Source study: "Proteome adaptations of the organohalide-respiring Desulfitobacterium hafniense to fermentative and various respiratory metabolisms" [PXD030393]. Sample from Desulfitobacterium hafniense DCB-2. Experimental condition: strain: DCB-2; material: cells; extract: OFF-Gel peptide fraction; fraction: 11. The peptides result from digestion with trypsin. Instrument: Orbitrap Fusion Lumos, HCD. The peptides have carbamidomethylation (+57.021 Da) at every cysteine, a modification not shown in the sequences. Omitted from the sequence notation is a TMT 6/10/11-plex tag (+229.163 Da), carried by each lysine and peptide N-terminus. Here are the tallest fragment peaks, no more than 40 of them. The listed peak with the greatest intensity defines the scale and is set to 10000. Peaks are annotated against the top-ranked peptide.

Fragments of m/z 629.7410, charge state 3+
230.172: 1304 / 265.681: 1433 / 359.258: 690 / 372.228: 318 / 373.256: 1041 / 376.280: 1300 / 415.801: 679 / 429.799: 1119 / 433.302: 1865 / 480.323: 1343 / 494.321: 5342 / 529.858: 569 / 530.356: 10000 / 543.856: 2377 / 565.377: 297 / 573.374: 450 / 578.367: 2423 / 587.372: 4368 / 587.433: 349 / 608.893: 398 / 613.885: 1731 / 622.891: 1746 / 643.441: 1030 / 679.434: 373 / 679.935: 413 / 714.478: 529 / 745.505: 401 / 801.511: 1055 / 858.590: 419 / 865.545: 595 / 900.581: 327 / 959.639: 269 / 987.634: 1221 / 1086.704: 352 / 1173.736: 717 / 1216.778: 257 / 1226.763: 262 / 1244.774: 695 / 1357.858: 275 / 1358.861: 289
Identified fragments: 376.28 y1 +K, 433.30 y2 +G, 530.36 y3 +P, 265.68 y3++, 643.44 y4 +L, 714.48 y5 +A, 801.51 y6 +S, 900.58 y7 +V, 587.43 b1 +K, 745.51 b3 +SA, 373.26 b3++, 858.59 b4 +L, 429.80 b4++, 987.63 b5 +E, 494.32 b5++, 1086.70 b6 +V, 543.86 b6++, 1173.74 b7 +S, 587.37 b7++, 1244.77 b8 +A, 622.89 b8++, 1357.86 b9 +L, 679.43 b9++, 578.37 b7-H2O++, 1226.76 b8-H2O, 613.89 b8-H2O++, 959.64 a5, 1216.78 a8, 230.17 tag ion, 679.94 b9++ M+1, 1358.86 b9 M+1
Top candidate: KSALEVSALPGK (confidence 99%)
PTMs: only the fixed ones
Chemical formula: C77[13C]12H154N17[15N]3O23
From protein: DNA gyrase subunit B (gyrB, B8FXX0)
Position in protein: 406-417
Species: Desulfitobacterium hafniense